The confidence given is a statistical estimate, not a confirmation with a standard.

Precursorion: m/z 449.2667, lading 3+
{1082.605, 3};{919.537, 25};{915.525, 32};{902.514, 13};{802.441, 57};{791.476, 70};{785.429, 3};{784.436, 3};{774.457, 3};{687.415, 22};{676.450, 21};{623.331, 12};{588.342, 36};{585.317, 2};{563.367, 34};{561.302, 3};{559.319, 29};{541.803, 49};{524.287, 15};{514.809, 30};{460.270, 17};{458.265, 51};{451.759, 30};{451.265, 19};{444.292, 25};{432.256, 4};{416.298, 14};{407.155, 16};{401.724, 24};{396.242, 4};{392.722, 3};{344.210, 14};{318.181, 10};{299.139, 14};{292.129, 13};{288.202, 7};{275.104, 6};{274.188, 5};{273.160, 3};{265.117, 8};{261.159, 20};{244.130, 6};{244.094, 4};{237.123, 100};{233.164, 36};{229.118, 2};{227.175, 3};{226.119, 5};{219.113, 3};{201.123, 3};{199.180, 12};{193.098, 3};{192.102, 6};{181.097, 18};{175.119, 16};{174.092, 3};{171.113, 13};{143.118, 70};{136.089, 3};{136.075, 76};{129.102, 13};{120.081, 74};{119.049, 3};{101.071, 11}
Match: GLFLIDKDGIVR (confidence 99%)
Chemical formula: C62H104N16O17 | Error: +1.3 ppm | Bond coverage: 9 of 11 | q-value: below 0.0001 | Taxon: Akkermansia muciniphila | Precursor neutral mass: 1344.778 Da | Order not fixed by the main ion series: G1-L2, G9-I10
Ion assignments: 120.081 imm. F; 143.118 a2; 171.113 b2; 175.119 y1; 199.180 int. LI-28; 201.123 int. ID-28; 227.175 int. LI; 229.118 int. ID; 233.164 int. LF-28; 244.130 int. DK; 261.159 int. LF; 274.188 y2; 318.181 b3; 344.210 y6^2; 392.722 y7-18^2; 401.724 y7^2; 444.292 y4; 458.265 y8^2; 514.809 y9^2; 559.319 y5; 588.342 y10^2; 687.415 y6; 784.436 y7-18; 802.441 y7; 915.525 y8
Probable co-eluting peptide: TYYQDIFKLR (3+, m/z 449.58): 265.117 b2; 288.202 y2; 416.298 y3; 563.367 y4; 676.450 y5; 791.476 y6; 919.537 y7; 1082.605 y8

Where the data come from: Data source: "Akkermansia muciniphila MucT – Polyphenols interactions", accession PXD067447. This one is from Akkermansia muciniphila ATCC BAA-835. Proteins were cut into peptides with trypsin. Peptides were fragmented with HCD and the spectra were recorded on Orbitrap Exploris 480.